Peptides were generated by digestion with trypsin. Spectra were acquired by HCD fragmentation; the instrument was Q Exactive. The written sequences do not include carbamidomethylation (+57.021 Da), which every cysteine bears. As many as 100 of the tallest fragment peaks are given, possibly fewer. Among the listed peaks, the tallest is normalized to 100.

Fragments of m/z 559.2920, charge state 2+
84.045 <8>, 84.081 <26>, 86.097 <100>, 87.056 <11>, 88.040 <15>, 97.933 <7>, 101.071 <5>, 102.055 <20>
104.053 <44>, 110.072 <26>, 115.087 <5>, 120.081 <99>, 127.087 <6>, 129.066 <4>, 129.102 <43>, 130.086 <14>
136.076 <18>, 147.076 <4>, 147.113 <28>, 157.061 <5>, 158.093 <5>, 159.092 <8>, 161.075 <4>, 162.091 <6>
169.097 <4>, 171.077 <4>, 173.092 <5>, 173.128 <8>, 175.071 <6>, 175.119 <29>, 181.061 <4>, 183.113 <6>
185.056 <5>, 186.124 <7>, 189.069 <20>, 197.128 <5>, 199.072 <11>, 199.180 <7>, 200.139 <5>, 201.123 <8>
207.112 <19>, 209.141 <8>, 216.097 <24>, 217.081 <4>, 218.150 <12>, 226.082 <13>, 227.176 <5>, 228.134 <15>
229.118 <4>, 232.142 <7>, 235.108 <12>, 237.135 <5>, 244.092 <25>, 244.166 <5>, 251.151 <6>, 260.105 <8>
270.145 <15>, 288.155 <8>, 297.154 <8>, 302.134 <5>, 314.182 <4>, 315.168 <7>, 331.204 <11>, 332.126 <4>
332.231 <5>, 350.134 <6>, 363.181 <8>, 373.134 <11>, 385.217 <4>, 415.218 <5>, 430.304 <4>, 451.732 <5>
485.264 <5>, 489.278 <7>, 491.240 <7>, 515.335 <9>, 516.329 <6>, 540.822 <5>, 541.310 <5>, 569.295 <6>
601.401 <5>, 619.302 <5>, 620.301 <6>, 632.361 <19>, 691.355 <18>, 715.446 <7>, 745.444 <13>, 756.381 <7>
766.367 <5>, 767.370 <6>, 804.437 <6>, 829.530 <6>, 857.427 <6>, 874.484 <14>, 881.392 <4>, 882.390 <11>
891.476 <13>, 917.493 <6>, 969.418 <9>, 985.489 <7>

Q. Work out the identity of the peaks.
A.
* 147.113 = y1 +K
* 218.150 = y2 +A
* 430.304 = y4 +VI
* 632.361 = y6 +SD
* 745.444 = y7 +I
* 874.484 = y8 +E
* 244.092 = b2 +NE
* 373.134 = b3 +E
* 129.102 = y1-H2O
* 130.086 = y1-NH3
* 200.139 = y2-H2O
* 201.123 = y2-NH3
* 226.082 = b2-H2O
* 87.056 = a1
* 216.097 = a2
* 302.134 = internal SDV
* 415.218 = internal ISDV
* 84.045 = Imm-E-H2O
* 84.081 = Imm-K-NH3
* 86.097 = Imm-L/I
* 88.040 = Imm-D
* 102.055 = Imm-E

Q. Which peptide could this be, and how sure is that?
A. NEEISDVIAK
Assignment confidence: confident
Probably co-isolated: FSDFQQMGR, 2+, precursor 558.25. Ions: y1 175.119, y2 232.142, b2 235.108, b3 350.134, y3 363.181, y4 491.240, y5 619.302, y6 766.367, y7 881.392